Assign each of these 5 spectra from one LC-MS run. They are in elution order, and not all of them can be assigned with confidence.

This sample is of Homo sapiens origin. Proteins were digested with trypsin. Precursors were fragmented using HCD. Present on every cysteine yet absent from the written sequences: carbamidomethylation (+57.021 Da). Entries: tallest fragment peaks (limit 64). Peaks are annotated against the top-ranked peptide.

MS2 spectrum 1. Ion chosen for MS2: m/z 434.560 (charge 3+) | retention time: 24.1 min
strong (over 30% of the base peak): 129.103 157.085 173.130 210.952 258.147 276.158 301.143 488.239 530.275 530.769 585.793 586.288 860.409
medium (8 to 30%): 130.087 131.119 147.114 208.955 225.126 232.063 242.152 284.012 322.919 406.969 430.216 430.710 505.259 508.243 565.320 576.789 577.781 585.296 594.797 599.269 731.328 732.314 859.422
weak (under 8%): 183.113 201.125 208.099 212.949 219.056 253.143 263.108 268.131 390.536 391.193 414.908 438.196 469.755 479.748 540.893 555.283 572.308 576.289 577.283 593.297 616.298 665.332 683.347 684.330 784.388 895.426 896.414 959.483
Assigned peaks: y1-H2O+ (129.103), y1-NH3+ (130.087), y1+ (147.114), b2-NH3+ (225.126), b2+ (242.152), y2-H2O+ (258.147), y2+ (276.158), y3+ (391.193), y7++ (430.710), y4+ (488.239), b9-NH3++ (505.259), y9++ (530.769), y10-H2O++ (585.793), y10-NH3++ (586.288), y10++ (594.797), y5-H2O+ (599.269), y6+ (732.314), y7+ (860.409), y8+ (959.483)
Candidate sequences:
1. IQTVKDQ(deam)PDEK: 0.55
2. IQ(deam)TVKDQPDEK: 0.40

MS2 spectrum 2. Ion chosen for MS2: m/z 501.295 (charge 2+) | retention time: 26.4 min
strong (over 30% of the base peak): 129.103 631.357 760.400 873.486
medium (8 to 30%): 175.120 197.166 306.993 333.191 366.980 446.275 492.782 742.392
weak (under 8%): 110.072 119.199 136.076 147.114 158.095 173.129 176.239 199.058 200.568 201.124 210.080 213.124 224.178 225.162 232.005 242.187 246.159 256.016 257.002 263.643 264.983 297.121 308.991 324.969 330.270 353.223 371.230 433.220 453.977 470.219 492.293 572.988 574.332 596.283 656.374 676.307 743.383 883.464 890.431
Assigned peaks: y1-NH3+ (158.095), IS-CO internal (173.129), y1+ (175.120), IS internal (201.124), b2-H2O+ (224.178), b2-NH3+ (225.162), b2+ (242.187), y2+ (246.159), y3+ (333.191), b3-H2O+ (353.223), b3+ (371.230), y4+ (446.275), precursor-H2O++ (492.293), precursor-NH3++ (492.782), y5+ (574.332), y6+ (631.357), y7-H2O+ (742.392), y7+ (760.400), y8+ (873.486)
Candidate sequences:
1. KLEGQISAR: 0.99
Explained intensity: 65%
Bonds covered: 8 of 8
Order not fixed by the main ion series: none

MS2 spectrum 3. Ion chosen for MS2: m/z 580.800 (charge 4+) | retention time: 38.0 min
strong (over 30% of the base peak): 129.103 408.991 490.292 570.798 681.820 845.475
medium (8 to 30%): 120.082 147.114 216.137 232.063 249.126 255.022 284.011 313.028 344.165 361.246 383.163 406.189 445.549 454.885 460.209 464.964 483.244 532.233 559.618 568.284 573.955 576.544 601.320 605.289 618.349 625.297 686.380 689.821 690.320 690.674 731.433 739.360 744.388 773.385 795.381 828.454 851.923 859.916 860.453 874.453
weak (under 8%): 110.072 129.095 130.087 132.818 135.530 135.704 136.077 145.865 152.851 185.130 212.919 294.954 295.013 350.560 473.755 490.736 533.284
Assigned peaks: imm(H) (110.072), y1-H2O+ (129.103), y1-NH3+ (130.087), y1+ (147.114), b2+ (216.137), y3+ (361.246), b11+++ (454.885), y4+ (490.292), b14+++ (568.284), precursor-NH3++++ (576.544), y5-NH3+ (601.320), y5+ (618.349), b11++ (681.820), y6+ (731.433), b13++ (795.381), y7-NH3+ (828.454), y7+ (845.475), b14++ (851.923)
Candidate sequences:
1. SKEQMELHHQNLNLQETLK: 0.90
Explained intensity: 40%
Bonds covered: 8 of 18
Order not fixed by the main ion series: S1-K2, E3-N11, T17-L18

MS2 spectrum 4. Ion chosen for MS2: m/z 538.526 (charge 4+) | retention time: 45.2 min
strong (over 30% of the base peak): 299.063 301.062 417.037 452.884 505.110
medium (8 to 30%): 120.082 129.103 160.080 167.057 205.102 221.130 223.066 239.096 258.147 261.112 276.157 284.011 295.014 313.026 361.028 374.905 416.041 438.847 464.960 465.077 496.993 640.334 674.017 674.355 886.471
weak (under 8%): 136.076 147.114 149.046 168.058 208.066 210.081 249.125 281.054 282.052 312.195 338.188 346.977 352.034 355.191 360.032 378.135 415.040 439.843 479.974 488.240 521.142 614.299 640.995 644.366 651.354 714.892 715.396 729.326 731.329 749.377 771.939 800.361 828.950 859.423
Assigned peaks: imm(F) (120.082), y1-H2O+ (129.103), y1+ (147.114), a2+ (205.102), y2-H2O+ (258.147), y2+ (276.157), y4+ (488.240), y16+++ (640.334), y17+++ (674.017), y17+++ iso1 (674.355), y12++ (714.892), y12++ iso1 (715.396), y6+ (731.329), y14++ (828.950), y7+ (859.423), y15++ (886.471)
Candidate sequences:
1. MTFDDLKIQTVKDQPDEK: 0.90
Explained intensity: 18%
Bonds covered: 10 of 17
Order not fixed by the main ion series: D5-L6, K7-V11, D13-Q14, P15-D16

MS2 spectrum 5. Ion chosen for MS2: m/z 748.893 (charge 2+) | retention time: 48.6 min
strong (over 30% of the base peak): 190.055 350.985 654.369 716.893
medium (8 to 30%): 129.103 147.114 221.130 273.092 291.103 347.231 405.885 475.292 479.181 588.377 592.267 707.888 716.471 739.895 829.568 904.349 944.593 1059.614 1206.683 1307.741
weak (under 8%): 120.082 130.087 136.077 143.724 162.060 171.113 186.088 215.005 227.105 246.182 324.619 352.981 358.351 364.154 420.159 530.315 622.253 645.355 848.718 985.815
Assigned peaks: imm(F) (120.082), y1-H2O+ (129.103), y1-NH3+ (130.087), y1+ (147.114), a1+ (162.060), b1+ (190.055), b2-CH4SO+ (227.105), y2+ (246.182), b2-H2O+ (273.092), b2+ (291.103), y3+ (347.231), TFD internal (364.154), b3-H2O+ (420.159), y4+ (475.292), TFDD internal (479.181), y9++ (530.315), y5+ (588.377), y11++ (654.369), y6+ (716.471), precursor-CH4SO++ (716.893), precursor-H2O++ (739.895), y8+ (944.593), y9+ (1059.614), y10+ (1206.683), y11+ (1307.741)
Candidate sequences:
1. (ac)-M(ox)TFDDLKIQTVK: 0.99
Explained intensity: 72%
Bonds covered: 10 of 11
Order not fixed by the main ion series: D5-L6